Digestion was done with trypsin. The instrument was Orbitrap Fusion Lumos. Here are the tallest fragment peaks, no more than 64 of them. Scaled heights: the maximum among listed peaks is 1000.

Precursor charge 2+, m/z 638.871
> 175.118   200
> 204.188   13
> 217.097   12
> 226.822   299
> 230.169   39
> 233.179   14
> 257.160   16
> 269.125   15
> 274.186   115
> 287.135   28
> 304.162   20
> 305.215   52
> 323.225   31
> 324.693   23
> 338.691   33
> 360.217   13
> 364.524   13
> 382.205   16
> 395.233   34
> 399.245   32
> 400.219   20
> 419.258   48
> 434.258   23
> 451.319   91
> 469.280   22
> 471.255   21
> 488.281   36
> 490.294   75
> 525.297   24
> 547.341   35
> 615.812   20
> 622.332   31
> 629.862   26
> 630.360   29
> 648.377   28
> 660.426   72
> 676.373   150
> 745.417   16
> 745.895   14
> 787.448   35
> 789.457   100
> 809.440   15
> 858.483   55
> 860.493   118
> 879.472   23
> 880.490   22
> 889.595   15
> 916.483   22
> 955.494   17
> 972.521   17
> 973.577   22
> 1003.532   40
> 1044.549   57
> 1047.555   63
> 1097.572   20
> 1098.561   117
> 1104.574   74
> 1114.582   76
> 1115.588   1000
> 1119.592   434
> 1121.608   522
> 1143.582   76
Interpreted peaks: y1 (175.118); y2 (304.162); y4 (488.281); y6 (787.448); y7 (858.483); b1 (419.258); b2 (490.294); b3 (676.373); b4 (789.457); b5 (860.493); b6 (973.577); y2-NH3 (287.135); y3-NH3 (400.219); y4-NH3 (471.255); a3 (648.377); parent-H2O^2 (629.862); parent-NH3^2 (630.360); tag ion (305.215)
Best candidate: [TMTpro]-NAWLALER (confident)
PTMs: a TMTpro tag on the N-terminus | Explained intensity: 22% | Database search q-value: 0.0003 | Order not fixed by the main ion series: none